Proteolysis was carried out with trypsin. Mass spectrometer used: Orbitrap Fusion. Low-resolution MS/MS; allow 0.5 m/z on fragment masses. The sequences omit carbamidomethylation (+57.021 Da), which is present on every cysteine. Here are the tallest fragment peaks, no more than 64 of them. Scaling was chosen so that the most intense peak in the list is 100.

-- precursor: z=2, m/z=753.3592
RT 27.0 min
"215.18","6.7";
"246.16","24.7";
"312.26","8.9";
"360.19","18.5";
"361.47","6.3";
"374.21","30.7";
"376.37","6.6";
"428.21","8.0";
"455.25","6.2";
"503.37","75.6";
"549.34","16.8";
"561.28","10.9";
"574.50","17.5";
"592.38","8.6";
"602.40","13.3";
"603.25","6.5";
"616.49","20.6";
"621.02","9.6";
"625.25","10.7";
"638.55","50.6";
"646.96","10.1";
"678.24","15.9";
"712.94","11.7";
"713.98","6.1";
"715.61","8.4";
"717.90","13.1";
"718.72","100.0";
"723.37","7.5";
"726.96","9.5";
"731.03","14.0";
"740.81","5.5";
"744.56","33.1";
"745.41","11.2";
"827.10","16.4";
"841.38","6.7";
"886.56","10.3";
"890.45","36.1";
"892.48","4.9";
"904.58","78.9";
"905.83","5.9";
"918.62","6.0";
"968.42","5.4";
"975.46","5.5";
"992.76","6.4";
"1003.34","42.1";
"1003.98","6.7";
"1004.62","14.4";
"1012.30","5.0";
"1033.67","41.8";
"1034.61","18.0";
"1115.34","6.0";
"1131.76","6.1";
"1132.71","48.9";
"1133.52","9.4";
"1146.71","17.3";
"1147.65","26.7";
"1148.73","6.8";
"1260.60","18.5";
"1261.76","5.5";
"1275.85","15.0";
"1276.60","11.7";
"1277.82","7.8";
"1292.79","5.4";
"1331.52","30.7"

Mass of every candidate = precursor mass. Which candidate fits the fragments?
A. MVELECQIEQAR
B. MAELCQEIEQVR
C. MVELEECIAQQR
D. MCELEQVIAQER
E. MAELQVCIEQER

Chosen: A (MVELECQIEQAR). b and y ions with a match: 17 for A, 2 for B, 10 for C, 6 for D and 2 for E.

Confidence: 99%
Fragment annotation:
| m/z | ion |
|---|---|
| 246.16 | y2 |
| 374.21 | y3 |
| 503.37 | y4 |
| 616.49 | y5 |
| 904.58 | y7 |
| 1033.67 | y8 |
| 1146.71 | y9 |
| 1275.85 | y10 |
| 638.55 | y10++ |
| 360.19 | b3 |
| 602.40 | b5 |
| 890.45 | b7 |
| 1003.34 | b8 |
| 1132.71 | b9 |
| 1260.60 | b10 |
| 1331.52 | b11 |
| 886.56 | y7-H2O |
| 455.25 | b4-H2O |
| 603.25 | b5 isotope |
| 1034.61 | y8 isotope |
| 1133.52 | b9 isotope |
| 1261.76 | b10 isotope |